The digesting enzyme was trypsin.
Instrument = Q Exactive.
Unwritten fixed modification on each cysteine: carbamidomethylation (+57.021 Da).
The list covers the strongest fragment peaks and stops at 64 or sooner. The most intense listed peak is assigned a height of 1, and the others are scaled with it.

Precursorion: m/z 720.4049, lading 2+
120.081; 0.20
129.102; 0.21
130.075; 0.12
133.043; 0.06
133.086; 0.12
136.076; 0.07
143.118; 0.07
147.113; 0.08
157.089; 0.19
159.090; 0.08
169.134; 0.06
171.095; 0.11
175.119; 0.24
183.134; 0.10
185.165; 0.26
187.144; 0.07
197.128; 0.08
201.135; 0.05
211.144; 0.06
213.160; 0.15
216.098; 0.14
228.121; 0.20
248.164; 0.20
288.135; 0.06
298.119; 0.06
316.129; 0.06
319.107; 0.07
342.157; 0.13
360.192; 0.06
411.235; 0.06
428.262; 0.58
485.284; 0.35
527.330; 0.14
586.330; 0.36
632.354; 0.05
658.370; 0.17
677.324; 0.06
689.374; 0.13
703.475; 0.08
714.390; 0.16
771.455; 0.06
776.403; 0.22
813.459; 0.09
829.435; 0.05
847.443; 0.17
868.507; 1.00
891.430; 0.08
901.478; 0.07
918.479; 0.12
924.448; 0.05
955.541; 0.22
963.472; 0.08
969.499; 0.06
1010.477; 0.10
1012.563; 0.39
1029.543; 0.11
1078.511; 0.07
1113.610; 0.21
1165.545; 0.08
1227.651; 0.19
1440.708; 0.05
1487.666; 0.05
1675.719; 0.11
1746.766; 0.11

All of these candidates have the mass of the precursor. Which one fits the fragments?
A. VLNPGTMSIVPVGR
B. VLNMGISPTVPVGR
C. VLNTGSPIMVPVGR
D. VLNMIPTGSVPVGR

C
b and y ions that find a matching peak: 7 for A, 7 for B, 10 for C and 7 for D.

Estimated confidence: 99%
Peak annotations: 175.119 is y1, 185.165 is a2, 213.160 is b2, 411.235 is y4-NH3, 428.262 is y4, 527.330 is y5, 658.370 is y6, 771.455 is y7, 868.507 is y8, 955.541 is y9, 1113.610 is y11, 1227.651 is y12